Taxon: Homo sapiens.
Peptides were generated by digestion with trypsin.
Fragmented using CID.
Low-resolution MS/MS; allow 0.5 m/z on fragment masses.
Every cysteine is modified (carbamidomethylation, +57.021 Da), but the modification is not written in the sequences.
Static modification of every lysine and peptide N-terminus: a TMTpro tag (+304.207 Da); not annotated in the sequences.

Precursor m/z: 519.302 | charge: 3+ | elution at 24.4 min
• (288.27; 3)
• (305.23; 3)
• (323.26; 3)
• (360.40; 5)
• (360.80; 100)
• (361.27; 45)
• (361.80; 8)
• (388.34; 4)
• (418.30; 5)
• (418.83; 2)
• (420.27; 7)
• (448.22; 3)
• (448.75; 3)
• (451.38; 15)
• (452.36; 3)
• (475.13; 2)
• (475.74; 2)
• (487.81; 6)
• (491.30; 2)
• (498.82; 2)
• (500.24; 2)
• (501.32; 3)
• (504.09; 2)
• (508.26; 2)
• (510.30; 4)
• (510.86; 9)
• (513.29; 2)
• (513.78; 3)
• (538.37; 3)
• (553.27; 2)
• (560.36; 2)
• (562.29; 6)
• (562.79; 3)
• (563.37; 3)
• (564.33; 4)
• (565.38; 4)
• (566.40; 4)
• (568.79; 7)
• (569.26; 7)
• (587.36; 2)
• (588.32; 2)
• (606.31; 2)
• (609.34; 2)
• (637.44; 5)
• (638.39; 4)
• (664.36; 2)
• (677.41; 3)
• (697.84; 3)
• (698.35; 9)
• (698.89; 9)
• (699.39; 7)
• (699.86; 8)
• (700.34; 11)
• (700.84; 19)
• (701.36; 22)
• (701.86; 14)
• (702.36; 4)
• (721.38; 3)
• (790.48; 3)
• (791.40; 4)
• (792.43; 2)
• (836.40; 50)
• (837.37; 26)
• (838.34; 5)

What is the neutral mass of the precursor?
Neutral mass: 1554.884 Da; formula: (m/z − 1.00728) × 3.

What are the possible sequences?
* DATEDLRK (fairly high)

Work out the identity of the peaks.
- y1, 451.38
- y3^2+, 360.80
- b1, 420.27
- b2, 491.30
- b4, 721.38
- b4^2+, 361.27
- b5, 836.40
- a3, 564.33
- y1 isotope, 452.36
- b5 isotope, 837.37